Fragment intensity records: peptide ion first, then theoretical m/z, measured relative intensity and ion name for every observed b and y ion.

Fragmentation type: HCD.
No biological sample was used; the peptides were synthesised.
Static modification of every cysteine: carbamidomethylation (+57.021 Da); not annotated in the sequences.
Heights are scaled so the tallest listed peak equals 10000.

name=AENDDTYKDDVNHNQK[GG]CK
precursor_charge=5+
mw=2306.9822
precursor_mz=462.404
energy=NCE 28
147.113 / 1700 [y1];
201.087 / 6699 [b2];
307.143 / 3501 [y2];
315.130 / 500 [b3];
430.157 / 1000 [b4];
457.874 / 600 [y10+++];
464.725 / 1801 [y6++];
500.572 / 1400 [y11+++];
521.746 / 4099 [y7++];
554.927 / 4399 [y12+++];
571.280 / 2400 [y8++];
588.609 / 6201 [y13+++];
626.951 / 4600 [y14+++];
628.794 / 2300 [y9++];
665.294 / 10000 [y15+++];
686.307 / 7100 [y10++];
703.308 / 800 [y16+++];
750.355 / 2800 [y11++];
791.383 / 1300 [y5];
831.886 / 900 [y12++]
$$$$

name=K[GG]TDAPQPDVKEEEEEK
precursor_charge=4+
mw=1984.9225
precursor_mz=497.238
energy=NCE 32
147.113 / 1100 [y1];
265.632 / 100 [b4++];
276.155 / 1100 [y2];
314.158 / 400 [b5++];
344.193 / 300 [b2];
378.188 / 100 [b6++];
405.198 / 400 [y3];
411.194 / 1200 [y10+++];
459.220 / 1500 [b3];
460.714 / 800 [y7++];
486.232 / 600 [y12+++];
510.248 / 2300 [y8++];
530.257 / 8701 [b4];
534.241 / 500 [y4];
567.762 / 1300 [y9++];
616.288 / 10000 [y10++];
627.310 / 1600 [b5];
663.283 / 700 [y5];
680.317 / 200 [y11++];
728.844 / 400 [y12++];
755.368 / 300 [b6];
764.362 / 100 [y13++];
792.326 / 2000 [y6];
920.421 / 1500 [y7];
1019.489 / 1100 [y8];
1134.516 / 600 [y9];
1231.569 / 500 [y10]
$$$$

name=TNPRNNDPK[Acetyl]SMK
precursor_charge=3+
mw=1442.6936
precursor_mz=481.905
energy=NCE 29
147.113 / 400 [y1];
216.098 / 1600 [b2];
278.153 / 200 [y2];
316.675 / 1000 [y5++];
365.185 / 600 [y3];
535.291 / 300 [y4];
566.282 / 100 [y9++];
614.809 / 10000 [y10++];
632.344 / 3401 [y5];
671.830 / 700 [y11++];
747.371 / 100 [y6];
812.365 / 200 [b7]
$$$$

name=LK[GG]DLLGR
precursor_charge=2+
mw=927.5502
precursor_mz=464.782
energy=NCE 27
175.119 / 300 [y1];
232.140 / 2000 [y2];
345.224 / 1300 [y3];
356.229 / 1200 [b2];
408.240 / 2900 [y6++];
458.309 / 1899 [y4];
471.256 / 800 [b3];
573.336 / 10000 [y5];
584.340 / 400 [b4];
697.424 / 400 [b5];
815.473 / 1899 [y6]
$$$$

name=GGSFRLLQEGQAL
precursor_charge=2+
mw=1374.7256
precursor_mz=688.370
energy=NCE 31
115.050 / 200 [b2];
132.102 / 2900 [y1];
202.082 / 300 [b3];
203.139 / 6201 [y2];
331.198 / 500 [y3];
366.214 / 300 [b7++];
388.219 / 600 [y4];
430.243 / 1100 [b8++];
494.764 / 2900 [b9++];
505.252 / 2800 [b5];
517.262 / 500 [y5];
523.275 / 2400 [b10++];
587.304 / 1899 [b11++];
618.336 / 1899 [b6];
622.823 / 3799 [b12++];
645.320 / 700 [y6];
731.420 / 7998 [b7];
859.478 / 10000 [b8];
988.521 / 5601 [b9];
1045.542 / 4700 [b10];
1173.601 / 5801 [b11];
1244.638 / 900 [b12]
$$$$

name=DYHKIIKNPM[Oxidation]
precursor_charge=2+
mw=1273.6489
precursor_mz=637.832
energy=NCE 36
166.053 / 1500 [y1];
263.106 / 10000 [y2];
279.098 / 100 [b2];
377.149 / 1100 [y3];
416.156 / 3000 [b3];
430.257 / 100 [y7++];
449.761 / 100 [b7++];
498.787 / 1600 [y8++];
505.244 / 900 [y4];
506.782 / 400 [b8++];
544.251 / 1801 [b4];
555.309 / 300 [b9++];
580.318 / 200 [y9++];
618.328 / 800 [y5];
657.336 / 1899 [b5];
731.412 / 900 [y6];
770.420 / 800 [b6];
859.507 / 900 [y7];
898.515 / 200 [b7];
996.566 / 200 [y8];
1012.557 / 300 [b8]
$$$$

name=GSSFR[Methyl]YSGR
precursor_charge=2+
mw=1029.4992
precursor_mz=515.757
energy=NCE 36
145.061 / 2100 [b2];
175.119 / 3201 [y1];
232.093 / 400 [b3];
232.140 / 300 [y2];
319.172 / 2300 [y3];
326.680 / 300 [y5++];
400.214 / 500 [y6++];
443.730 / 500 [y7++];
482.236 / 10000 [y4];
487.246 / 400 [y8++];
549.278 / 900 [b5];
712.341 / 400 [b6];
799.373 / 500 [b7];
856.395 / 2400 [b8]
$$$$

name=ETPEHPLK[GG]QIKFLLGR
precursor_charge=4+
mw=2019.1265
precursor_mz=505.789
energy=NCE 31
175.119 / 200 [y1];
231.098 / 500 [b2];
232.140 / 400 [y2];
303.192 / 100 [y5++];
345.224 / 1400 [y3];
346.156 / 100 [b6++];
367.240 / 200 [y6++];
423.782 / 200 [y7++];
458.309 / 1100 [y4];
476.301 / 2000 [y11+++];
521.988 / 3501 [y12+++];
565.002 / 600 [y13+++];
597.353 / 10000 [y14+++];
605.377 / 2300 [y5];
608.880 / 1200 [y9++];
631.035 / 300 [y15+++];
665.422 / 400 [y10++];
713.948 / 7002 [y11++];
733.472 / 800 [y6];
782.478 / 1600 [y12++];
846.556 / 200 [y7];
846.999 / 400 [y13++];
974.615 / 200 [y8]
$$$$

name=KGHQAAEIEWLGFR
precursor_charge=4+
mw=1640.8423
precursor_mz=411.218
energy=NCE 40
175.119 / 3835 [y1];
226.124 / 274 [b4++];
261.643 / 685 [b5++];
297.161 / 959 [b6++];
322.187 / 822 [y2];
323.183 / 685 [b3];
361.683 / 1781 [b7++];
379.209 / 10000 [y3];
418.225 / 411 [b8++];
451.241 / 411 [b4];
492.293 / 3425 [y4];
505.256 / 274 [y13+++];
522.278 / 548 [b5];
593.315 / 959 [b6];
678.372 / 959 [y5];
722.358 / 3013 [b7];
835.442 / 685 [b8];
964.485 / 548 [b9]
$$$$

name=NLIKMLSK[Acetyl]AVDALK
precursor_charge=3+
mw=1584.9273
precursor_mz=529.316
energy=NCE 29
147.113 / 1200 [y1];
228.134 / 2600 [b2];
260.197 / 700 [y2];
308.687 / 200 [y6++];
331.234 / 1000 [y3];
341.218 / 800 [b3];
393.740 / 500 [y7++];
437.256 / 700 [y8++];
446.261 / 1600 [y4];
545.329 / 2500 [y5];
600.354 / 500 [b5];
616.366 / 4600 [y6];
623.365 / 4500 [y11++];
679.907 / 10000 [y12++];
713.438 / 800 [b6];
736.449 / 700 [y13++];
786.472 / 1000 [y7];
800.470 / 200 [b7];
873.504 / 1700 [y8];
986.588 / 1200 [y9];
1117.629 / 2100 [y10]
$$$$